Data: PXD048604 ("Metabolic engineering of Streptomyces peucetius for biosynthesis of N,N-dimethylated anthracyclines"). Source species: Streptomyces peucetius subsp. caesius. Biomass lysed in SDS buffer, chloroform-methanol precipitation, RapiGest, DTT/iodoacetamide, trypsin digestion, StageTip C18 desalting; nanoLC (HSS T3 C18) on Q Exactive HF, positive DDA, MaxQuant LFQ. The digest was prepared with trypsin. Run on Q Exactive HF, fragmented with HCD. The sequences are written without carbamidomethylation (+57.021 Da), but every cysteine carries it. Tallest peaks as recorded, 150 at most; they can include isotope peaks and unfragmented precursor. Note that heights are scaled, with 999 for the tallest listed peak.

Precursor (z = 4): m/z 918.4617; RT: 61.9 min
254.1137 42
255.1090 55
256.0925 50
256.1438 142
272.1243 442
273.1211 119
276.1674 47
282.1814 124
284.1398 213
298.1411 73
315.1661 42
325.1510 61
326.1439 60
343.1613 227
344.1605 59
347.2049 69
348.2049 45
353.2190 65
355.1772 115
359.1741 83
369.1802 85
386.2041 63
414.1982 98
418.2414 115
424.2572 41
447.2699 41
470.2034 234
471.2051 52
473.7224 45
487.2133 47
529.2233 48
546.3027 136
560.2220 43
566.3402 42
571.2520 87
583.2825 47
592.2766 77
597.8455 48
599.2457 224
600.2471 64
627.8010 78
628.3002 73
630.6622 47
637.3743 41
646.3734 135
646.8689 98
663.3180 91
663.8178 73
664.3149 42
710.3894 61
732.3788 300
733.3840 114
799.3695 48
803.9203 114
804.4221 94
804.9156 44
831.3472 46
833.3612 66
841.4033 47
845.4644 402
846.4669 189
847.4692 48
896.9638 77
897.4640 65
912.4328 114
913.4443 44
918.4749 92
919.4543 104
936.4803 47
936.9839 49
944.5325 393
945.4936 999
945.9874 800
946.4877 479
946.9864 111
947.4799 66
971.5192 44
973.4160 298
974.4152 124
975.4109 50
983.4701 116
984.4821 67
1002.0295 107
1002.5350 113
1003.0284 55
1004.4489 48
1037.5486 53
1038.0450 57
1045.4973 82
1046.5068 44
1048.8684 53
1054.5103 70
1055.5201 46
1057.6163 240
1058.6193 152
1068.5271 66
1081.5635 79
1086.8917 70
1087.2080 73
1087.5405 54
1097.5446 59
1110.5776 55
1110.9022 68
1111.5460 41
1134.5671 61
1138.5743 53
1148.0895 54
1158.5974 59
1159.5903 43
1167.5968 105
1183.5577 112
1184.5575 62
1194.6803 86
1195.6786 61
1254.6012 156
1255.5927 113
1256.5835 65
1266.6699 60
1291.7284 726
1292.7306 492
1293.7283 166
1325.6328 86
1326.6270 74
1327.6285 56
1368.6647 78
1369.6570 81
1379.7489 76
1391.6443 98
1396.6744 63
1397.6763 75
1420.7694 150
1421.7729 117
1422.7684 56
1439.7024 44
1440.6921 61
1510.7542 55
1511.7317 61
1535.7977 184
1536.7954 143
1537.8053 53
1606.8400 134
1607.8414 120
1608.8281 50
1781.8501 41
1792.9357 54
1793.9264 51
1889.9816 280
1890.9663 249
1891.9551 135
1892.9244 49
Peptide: AAEAADCAGRPLAAANSALPWADEPHLVLWQAATR, probability 99%
PTMs: only the fixed ones | Molecular formula: C161H248N48O49S | Mass error: +1.8 ppm | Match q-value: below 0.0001 | Precursor neutral mass: 3669.818 Da | Order taken from the database: A1-E3, C7-R10, P11-L12, N16-S17, T34-R35
Assignments: 254.1137 b3-H2O+, 255.1090 int. ANS-H2O, 256.1438 int. PW-CO, 272.1243 b3+, 273.1211 int. ANS, 276.1674 y2+, 282.1814 int. PLA, 284.1398 int. PW, 315.1661 a4+, 325.1510 b4-H2O+, 343.1613 b4+, 347.2049 y3+, 348.2049 int. PHL, 353.2190 int. PLAA, 355.1772 int. PWA, 386.2041 a5+, 414.1982 b5+, 418.2414 y4+, 424.2572 int. PLAAA, 447.2699 int. PHLV, 470.2034 int. PWAD, 471.2051 int. PWAD iso1, 487.2133 b10++, 529.2233 b6+, 546.3027 y5+, 583.2825 b12-H2O++, 592.2766 b12++, 597.8455 y10++, 599.2457 int. PWADE, 600.2471 int. PWADE iso1, 627.8010 b13++, 628.3002 b13++ iso1, 630.6622 y16+++, 646.3734 y11++, 646.8689 y11++ iso1, 663.3180 b14++, 663.8178 b14++ iso1, 664.3149 b14++ iso2, 732.3788 y6+, 733.3840 y6+ iso1, 799.3695 b17++, 803.9203 y14++, 804.4221 y14++ iso1, 845.4644 y7+, 846.4669 y7+ iso1, 847.4692 y7+ iso2, 896.9638 y15++, 897.4640 y15++ iso1, 936.4803 y16-H2O++, 936.9839 y16-H2O++ iso1, 944.5325 y8+, 945.4936 y16++, 945.9874 y16++ iso1, 946.4877 y16++ iso2, 946.9864 y16++ iso3, 973.4160 b10+, 974.4152 b10+ iso1, 975.4109 b10+ iso2, 1002.0295 y17++, 1002.5350 y17++ iso1, 1003.0284 y17++ iso2, 1037.5486 y18++, 1038.0450 y18++ iso1, 1057.6163 y9+, 1058.6193 y9+ iso1, 1068.5271 b22++, 1183.5577 b12+, 1184.5575 b12+ iso1, 1194.6803 y10+, 1195.6786 y10+ iso1, 1254.6012 b13+, 1291.7284 y11+, 1292.7306 y11+ iso1, 1293.7283 y11+ iso2, 1325.6328 b14+, 1326.6270 b14+ iso1, 1327.6285 b14+ iso2, 1368.6647 a15+, 1369.6570 a15+ iso1, 1396.6744 b15+, 1397.6763 b15+ iso1, 1420.7694 y12+, 1421.7729 y12+ iso1, 1422.7684 y12+ iso2, 1535.7977 y13+, 1536.7954 y13+ iso1, 1537.8053 y13+ iso2, 1606.8400 y14+, 1607.8414 y14+ iso1, 1781.8501 b19+, 1792.9357 y15+, 1793.9264 y15+ iso1, 1889.9816 y16+